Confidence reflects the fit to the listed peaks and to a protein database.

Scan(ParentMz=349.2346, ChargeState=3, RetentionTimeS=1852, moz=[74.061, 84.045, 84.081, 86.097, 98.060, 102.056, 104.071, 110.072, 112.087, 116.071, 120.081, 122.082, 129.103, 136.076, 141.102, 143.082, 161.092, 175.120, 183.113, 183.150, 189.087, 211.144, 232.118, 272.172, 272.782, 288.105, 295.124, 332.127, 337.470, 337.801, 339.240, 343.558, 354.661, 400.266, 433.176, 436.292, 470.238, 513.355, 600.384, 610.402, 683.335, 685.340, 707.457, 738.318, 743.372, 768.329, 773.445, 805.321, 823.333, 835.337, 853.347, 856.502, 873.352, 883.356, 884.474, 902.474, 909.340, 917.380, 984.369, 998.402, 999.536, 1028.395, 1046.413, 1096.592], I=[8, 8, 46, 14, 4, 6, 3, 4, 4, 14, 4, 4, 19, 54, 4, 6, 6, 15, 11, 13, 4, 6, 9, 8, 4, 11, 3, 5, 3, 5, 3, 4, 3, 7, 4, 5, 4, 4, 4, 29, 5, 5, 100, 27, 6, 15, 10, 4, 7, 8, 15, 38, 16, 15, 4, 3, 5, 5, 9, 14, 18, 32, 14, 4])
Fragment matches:
175.120 → y1
272.172 → y2
400.266 → y3
513.355 → y4
610.402 → y5
707.457 → y6
339.240 → b3
436.292 → b4
343.558 → p-NH3+++
84.081 → Imm-K-NH3
86.097 → Imm-L/I
112.087 → Imm-R-NH3
Interpretation: KPLPPIKPR
Chance of being right: 99%
Modifications: none | Molecular formula: C50H88N14O10 | Calculated mass: 1044.6808 Da | Mass error: +1.1 ppm | Share of listed intensity explained: 32% | Backbone bonds with an ion: 6 of 8 | Organism: Homo sapiens | Neutral mass: 1044.682 Da | Order not fixed by the main ion series: K1-L3

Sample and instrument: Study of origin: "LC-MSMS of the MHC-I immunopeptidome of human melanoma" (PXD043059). The biological material was derived from Homo sapiens. Experimental condition: extract: MHC class I immunoprecipitated peptides. Undigested sample; no protease applied. Note that the instrument was orbitrap.